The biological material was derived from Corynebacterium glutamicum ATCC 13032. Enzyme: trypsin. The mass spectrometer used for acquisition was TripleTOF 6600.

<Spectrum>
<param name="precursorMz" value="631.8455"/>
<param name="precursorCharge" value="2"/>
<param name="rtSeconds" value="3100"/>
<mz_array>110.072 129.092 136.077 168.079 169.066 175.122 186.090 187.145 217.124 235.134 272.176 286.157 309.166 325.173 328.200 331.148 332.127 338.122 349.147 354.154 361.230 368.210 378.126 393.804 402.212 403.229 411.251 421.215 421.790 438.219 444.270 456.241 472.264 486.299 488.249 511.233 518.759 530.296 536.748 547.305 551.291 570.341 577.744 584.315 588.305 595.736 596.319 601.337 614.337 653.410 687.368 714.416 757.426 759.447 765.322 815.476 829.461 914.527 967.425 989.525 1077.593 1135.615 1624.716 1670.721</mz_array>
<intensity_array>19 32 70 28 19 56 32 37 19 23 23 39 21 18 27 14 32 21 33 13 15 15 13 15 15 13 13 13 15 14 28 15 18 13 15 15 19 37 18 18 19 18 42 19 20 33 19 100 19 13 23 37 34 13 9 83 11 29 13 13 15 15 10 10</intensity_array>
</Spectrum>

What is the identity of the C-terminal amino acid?
Arginine, written R.

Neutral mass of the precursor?
1261.676 Da; that is (m/z − 1.00728) times 2.

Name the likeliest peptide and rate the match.
QGYVTLAGGAGLR (confidence 99%)

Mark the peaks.
y1 175.122; y6 530.296; y7 601.337; y8 714.416; y9 815.476; y10 914.527; y11 1077.593; b2 186.090; b3 349.147; y3-NH3 328.200; y7-NH3 584.315; b2-H2O 168.079; b3-NH3 332.127; imm Y 136.077

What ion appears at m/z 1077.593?
That peak, m/z 1077.593, is y11: the last 11 residues (YVTLAGGAGLR), charge 1+.

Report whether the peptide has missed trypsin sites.
None were missed.